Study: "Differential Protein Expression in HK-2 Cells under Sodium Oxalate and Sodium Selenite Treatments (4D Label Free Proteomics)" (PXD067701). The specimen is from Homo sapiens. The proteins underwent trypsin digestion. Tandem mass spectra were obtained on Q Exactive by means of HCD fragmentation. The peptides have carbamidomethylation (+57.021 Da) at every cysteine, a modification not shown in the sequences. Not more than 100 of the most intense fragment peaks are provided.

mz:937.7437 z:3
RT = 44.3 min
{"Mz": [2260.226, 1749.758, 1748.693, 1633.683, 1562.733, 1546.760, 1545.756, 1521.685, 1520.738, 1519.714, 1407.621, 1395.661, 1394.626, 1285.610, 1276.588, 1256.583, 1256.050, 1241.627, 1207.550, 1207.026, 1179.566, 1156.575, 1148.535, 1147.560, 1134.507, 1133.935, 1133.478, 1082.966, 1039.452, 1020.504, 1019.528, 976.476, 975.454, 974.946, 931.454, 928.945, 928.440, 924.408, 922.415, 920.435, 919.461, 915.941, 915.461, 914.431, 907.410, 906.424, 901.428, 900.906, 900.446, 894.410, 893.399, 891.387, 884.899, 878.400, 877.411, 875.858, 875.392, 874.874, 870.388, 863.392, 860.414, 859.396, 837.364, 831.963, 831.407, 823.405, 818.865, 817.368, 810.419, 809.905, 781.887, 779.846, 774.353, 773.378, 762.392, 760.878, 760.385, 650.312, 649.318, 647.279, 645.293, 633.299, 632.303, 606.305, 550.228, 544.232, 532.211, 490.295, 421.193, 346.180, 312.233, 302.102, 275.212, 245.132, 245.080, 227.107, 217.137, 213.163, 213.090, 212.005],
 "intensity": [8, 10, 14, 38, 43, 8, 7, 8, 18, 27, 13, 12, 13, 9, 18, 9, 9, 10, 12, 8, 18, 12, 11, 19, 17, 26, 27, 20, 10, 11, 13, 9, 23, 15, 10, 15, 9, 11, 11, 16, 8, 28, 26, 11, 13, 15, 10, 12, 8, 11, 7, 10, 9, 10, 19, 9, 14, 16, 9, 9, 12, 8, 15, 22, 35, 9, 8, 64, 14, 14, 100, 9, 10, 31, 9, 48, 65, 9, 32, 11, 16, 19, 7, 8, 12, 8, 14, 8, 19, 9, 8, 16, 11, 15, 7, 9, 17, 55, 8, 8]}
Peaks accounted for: y2 = 275.212; b3 = 302.102; b6 = 647.279; y15 2+ = 817.368; y16 2+ = 874.874; y17 2+ = 924.408; y18 2+ = 974.946; y18 2+ M+1 = 975.454; y19 2+ = 1039.452; y20 2+ = 1082.966; y21 2+ = 1133.478; y22 2+ = 1207.026; y12 = 1276.588; y13 = 1407.621; y15 = 1633.683; y16 = 1748.693
Possible sequences:
  GEDPFTSETVDPEMEGDDNLGGEDKK (90%)
Molecular formula: C115H175N29O51S
Bonds covered: 12 of 25
Protein's organism: Homo sapiens
Precursor neutral mass: 2810.209 Da
Stretches of unproven order: G1-D3, P12-E13, E15-D24